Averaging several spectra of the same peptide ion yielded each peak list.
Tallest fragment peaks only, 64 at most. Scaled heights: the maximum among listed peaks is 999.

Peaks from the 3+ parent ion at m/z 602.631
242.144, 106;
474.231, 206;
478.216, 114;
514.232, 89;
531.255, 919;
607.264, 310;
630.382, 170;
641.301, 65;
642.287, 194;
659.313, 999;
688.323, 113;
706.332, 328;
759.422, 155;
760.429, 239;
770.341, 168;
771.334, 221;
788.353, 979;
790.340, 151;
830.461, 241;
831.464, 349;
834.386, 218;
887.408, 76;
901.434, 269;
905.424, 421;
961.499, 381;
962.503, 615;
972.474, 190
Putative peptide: FTTQEVQALEQGGNQR
Reliability: near certain
Mods: none
Elemental formula: C75H120N24O28
Theoretical neutral mass: 1804.8704 Da
Cleavages seen: 8 of 15
Residues whose order the peaks leave open: F1-E5, G13-R16
Peak annotations: 474.231 -> y4; 514.232 -> y5-NH3; 531.255 -> y5; 607.264 -> b5; 642.287 -> y6-NH3; 659.313 -> y6; 688.323 -> b6-H2O; 706.332 -> b6; 770.341 -> y7-H2O; 771.334 -> y7-NH3; 788.353 -> y7; 834.386 -> b7; 887.408 -> b8-H2O; 901.434 -> y8; 905.424 -> b8; 972.474 -> y9

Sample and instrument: The sample is from Zea mays. Fragmented using CID.